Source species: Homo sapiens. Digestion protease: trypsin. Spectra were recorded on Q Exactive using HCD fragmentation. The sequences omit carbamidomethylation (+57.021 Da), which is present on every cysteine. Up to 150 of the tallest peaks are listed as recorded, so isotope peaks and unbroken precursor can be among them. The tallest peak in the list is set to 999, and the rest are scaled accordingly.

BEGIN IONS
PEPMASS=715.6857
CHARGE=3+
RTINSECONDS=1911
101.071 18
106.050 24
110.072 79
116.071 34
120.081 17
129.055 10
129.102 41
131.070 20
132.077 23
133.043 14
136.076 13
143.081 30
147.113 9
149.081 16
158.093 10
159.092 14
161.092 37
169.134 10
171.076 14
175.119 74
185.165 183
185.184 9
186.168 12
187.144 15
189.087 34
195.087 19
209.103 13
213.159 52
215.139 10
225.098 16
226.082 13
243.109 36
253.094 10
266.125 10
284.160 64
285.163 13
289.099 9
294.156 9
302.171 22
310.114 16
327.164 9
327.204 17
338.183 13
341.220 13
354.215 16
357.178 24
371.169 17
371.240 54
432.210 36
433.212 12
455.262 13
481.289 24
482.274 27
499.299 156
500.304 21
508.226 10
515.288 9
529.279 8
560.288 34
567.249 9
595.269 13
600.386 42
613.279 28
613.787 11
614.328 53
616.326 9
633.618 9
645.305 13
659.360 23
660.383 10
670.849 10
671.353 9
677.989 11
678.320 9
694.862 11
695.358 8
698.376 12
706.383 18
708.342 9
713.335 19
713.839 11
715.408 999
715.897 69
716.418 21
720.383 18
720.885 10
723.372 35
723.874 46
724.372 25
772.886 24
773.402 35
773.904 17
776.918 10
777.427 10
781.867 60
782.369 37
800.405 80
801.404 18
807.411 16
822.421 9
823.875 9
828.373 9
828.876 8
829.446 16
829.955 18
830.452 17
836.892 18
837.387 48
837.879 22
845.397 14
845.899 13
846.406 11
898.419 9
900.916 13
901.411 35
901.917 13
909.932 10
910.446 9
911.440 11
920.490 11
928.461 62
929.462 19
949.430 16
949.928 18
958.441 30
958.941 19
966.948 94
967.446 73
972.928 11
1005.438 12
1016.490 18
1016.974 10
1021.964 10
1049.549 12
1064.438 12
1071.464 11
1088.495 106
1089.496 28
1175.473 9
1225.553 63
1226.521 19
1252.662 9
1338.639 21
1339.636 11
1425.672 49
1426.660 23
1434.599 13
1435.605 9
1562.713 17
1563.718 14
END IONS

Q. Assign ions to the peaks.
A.
- y1, 175.12
- y3, 371.24
- y4, 499.30
- y5, 614.33
- y6, 800.41
- y7, 928.46
- y8, 1088.50
- y9, 1225.55
- y9^2+, 613.28
- y10, 1338.64
- y11, 1425.67
- y11^2+, 713.34
- y12, 1562.71
- y12^2+, 781.87
- y14^2+, 909.93
- y15^2+, 966.95
- y16^2+, 1016.49
- y16^3+, 677.99
- b2, 213.16
- b3, 327.20
- b4, 455.26
- b6, 720.38
- b7, 807.41
- b8, 920.49
- b9^2+, 529.28
- b13^2+, 823.88
- y1-NH3, 158.09
- y3-NH3, 354.22
- y4-H2O, 481.29
- y4-NH3, 482.27
- y7-H2O, 910.45
- y7-NH3, 911.44
- y8-NH3, 1071.46
- y13-H2O^2+, 836.89
- y13-NH3^2+, 837.39
- y14-H2O^2+, 900.92
- y14-NH3^2+, 901.41
- y15-NH3^2+, 958.44
- a2, 185.17
- internal-HS, 225.10
- internal-NQ, 243.11
- internal-QH, 266.13
- internal-CQ, 289.10
- internal-HSL, 338.18
- internal-NQQ, 371.17
- internal-NQQH, 508.23
- imm. Q, 101.07
- imm. H, 110.07
- imm. C(cam), 133.04
- imm. W, 159.09
- a2 isotope, 186.17
- y4 isotope, 500.30
- y16^3+ isotope, 678.32
- y11^2+ isotope, 713.84
- y12^2+ isotope, 782.37
- y6 isotope, 801.40
- y14-NH3^2+ isotope, 901.92
- y7 isotope, 929.46
- y15-NH3^2+ isotope, 958.94
- y15^2+ isotope, 967.45
- y8 isotope, 1089.50
- y10 isotope, 1339.64
- y12 isotope, 1563.72

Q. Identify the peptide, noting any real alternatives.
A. LVNQQHSLHCQWDQPVR 99%